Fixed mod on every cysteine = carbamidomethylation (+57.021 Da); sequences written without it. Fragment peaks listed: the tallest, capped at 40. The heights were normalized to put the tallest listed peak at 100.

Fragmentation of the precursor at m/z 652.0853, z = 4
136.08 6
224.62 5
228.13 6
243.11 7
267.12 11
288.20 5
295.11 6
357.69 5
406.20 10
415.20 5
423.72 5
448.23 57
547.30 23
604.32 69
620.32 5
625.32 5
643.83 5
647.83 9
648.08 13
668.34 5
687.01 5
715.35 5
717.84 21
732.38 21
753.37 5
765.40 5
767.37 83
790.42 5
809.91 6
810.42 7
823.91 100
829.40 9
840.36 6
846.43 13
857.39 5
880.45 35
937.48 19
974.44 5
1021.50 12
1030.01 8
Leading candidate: YMAICRPLHYEVIINQGVCLR
How sure: very high
PTMs: only the fixed ones | Elemental formula: C115H185N33O30S3 | Calculated mass: 2604.3127 Da | Mass error: -0.2 ppm | Measured neutral mass: 2604.312 Da | Order taken from the database: Y1-M2, A3-E11, L20-R21
Matched peaks: 288.20 = y2 | 448.23 = y3 | 224.62 = y3²⁺ | 547.30 = y4 | 604.32 = y5 | 732.38 = y6 | 846.43 = y7 | 423.72 = y7²⁺ | 295.11 = b2 | 717.84 = b11²⁺ | 767.37 = b12²⁺ | 823.91 = b13²⁺ | 880.45 = b14²⁺ | 937.48 = b15²⁺ | 625.32 = b15³⁺ | 1030.01 = b17²⁺ | 687.01 = b17³⁺ | 715.35 = y6-NH3 | 829.40 = y7-NH3 | 415.20 = y7-NH3²⁺ | 1021.50 = b17-NH3²⁺ | 267.12 = a2 | 647.83 = p-NH3⁴⁺ | 228.13 = int(IN) | 243.11 = int(NQ) | 136.08 = imm(Y) | 648.08 = p-NH3⁴⁺ M+1

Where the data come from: Conditions of this sample: run type: standard. Peptide fragmentation: HCD. The sample consists of synthetic peptides.